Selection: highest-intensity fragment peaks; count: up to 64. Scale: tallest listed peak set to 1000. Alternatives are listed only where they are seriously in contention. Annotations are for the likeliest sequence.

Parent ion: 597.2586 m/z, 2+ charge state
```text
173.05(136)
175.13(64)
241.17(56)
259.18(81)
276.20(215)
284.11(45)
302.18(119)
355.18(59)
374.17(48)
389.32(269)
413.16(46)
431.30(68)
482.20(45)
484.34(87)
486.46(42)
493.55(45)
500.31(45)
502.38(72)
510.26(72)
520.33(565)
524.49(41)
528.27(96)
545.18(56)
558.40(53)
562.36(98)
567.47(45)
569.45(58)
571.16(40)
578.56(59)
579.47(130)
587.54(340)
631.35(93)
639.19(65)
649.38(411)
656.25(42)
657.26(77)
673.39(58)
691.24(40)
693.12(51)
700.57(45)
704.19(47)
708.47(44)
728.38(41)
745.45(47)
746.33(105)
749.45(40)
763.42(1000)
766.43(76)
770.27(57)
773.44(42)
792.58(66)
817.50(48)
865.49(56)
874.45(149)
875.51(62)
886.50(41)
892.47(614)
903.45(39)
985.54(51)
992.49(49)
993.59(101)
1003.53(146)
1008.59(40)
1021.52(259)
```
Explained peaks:
y1+	175.13
y2+	276.20
y3+	389.32
y4+	520.33
y5+	649.38
y6+	763.42
y7+	892.47
y8+	1021.52
b2+	173.05
b3+	302.18
b4+	431.30
b5+	545.18
y2-NH3+	259.18
y5-H2O+	631.35
y6-H2O+	745.45
y6-NH3+	746.33
y7-H2O+	874.45
y8-H2O+	1003.53
b3-H2O+	284.11
b4-H2O+	413.16
b5-NH3+	528.27
b6-H2O+	656.25
b6-NH3+	657.26
Rank 1: GDEENEMLTR
P(correct): 0.99
Formula: C46H76N14O21S
Mass error: -0.3 ppm
Backbone bonds with an ion: 8 of 9
Stretches of unproven order: G1-D2

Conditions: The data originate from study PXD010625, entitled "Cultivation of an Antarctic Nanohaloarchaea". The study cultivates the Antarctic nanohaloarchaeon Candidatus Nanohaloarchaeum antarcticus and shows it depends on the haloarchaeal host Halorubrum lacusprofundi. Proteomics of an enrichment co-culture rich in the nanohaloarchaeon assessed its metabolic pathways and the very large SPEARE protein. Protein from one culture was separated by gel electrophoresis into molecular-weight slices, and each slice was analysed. For digestion, trypsin was used. Instrument for these spectra: Orbitrap Fusion Lumos. Fragments were measured at unit resolution, so match them within 0.5 m/z.